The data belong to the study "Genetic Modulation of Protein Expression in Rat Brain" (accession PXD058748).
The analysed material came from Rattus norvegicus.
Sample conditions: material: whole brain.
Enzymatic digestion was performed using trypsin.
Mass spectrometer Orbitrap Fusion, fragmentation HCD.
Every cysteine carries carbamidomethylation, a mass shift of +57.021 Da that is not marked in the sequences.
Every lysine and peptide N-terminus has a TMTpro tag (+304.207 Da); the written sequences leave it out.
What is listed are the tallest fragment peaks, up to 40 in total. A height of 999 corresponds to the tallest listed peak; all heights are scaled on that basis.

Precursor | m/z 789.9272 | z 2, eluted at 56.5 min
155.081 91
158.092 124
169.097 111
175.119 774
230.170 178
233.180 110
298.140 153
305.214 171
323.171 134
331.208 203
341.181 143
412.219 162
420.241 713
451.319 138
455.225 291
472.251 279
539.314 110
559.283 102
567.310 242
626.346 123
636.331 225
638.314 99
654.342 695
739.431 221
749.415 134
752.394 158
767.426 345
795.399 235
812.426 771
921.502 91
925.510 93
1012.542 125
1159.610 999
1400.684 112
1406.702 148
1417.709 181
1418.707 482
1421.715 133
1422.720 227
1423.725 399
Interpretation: DFSIPGVSPAER 0.99
PTMs: only the fixed ones | Chemical formula: C64[13C]7H112N16[15N]2O22
Identified fragments: 175.119 [y1], 472.251 [y4], 559.283 [y5], 812.426 [y8], 925.510 [y9], 1012.542 [y10], 1159.610 [y11], 420.241 [b1], 567.310 [b2], 654.342 [b3], 767.426 [b4], 921.502 [b6], 158.092 [y1-NH3], 455.225 [y4-NH3], 795.399 [y8-NH3], 636.331 [b3-H2O], 749.415 [b4-H2O], 539.314 [a2], 626.346 [a3], 739.431 [a4], 155.081 [int. PG], 169.097 [int. PA], 298.140 [int. PAE], 341.181 [int. PGVS], 305.214 [tag ion]